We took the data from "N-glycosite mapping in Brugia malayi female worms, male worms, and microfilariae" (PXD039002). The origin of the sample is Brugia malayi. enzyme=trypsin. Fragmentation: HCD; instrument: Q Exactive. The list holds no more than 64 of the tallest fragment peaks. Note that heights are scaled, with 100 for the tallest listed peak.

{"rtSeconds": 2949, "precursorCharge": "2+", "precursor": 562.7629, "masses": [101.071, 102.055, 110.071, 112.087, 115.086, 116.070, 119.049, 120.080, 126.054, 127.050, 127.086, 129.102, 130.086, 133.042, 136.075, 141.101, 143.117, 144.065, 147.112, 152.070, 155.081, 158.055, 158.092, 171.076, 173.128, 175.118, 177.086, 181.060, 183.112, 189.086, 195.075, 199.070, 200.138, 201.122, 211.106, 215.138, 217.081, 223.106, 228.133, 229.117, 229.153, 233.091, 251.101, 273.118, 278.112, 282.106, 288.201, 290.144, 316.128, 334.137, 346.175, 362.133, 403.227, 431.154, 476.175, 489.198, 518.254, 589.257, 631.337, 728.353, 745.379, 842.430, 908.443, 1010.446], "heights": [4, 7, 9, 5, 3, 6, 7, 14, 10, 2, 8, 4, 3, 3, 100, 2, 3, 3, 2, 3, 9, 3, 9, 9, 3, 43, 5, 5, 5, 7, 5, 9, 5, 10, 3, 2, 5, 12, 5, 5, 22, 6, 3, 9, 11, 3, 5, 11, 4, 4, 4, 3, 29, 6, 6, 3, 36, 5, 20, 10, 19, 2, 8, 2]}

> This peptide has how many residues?
9 residues.

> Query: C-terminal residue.
Arginine (R).

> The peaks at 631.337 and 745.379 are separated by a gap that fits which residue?
The difference is 114.042, which corresponds to asparagine (N), residue mass 114.043.

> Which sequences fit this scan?
ESYNLDIDR (confidence 0.99)

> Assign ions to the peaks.
- 102.055: a1
- 112.087: imm(R-NH3)
- 136.075: imm(Y)
- 158.092: y1-NH3
- 175.118: y1
- 189.086: a2
- 199.070: b2-H2O
- 200.138: int NL-CO
- 201.122: int LD-CO
- 217.081: b2
- 223.106: int SY-CO
- 228.133: int NL
- 229.117: int LD
- 233.091: int SY-H2O
- 251.101: int SY
- 273.118: y2-NH3
- 278.112: int YN
- 290.144: y2
- 362.133: b3-H2O
- 403.227: y3
- 476.175: b4-H2O
- 518.254: y4
- 589.257: b5-H2O
- 631.337: y5
- 728.353: y6-NH3
- 745.379: y6
- 908.443: y7

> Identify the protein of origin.
Bm4358 (A0A7I4KH49), residues 993 to 1001; the same sequence is also encoded elsewhere (other genes: 1).

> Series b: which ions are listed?
b2.

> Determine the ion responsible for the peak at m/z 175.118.
m/z 175.118 is identified as y1, representing the last residue (R), charge 1+.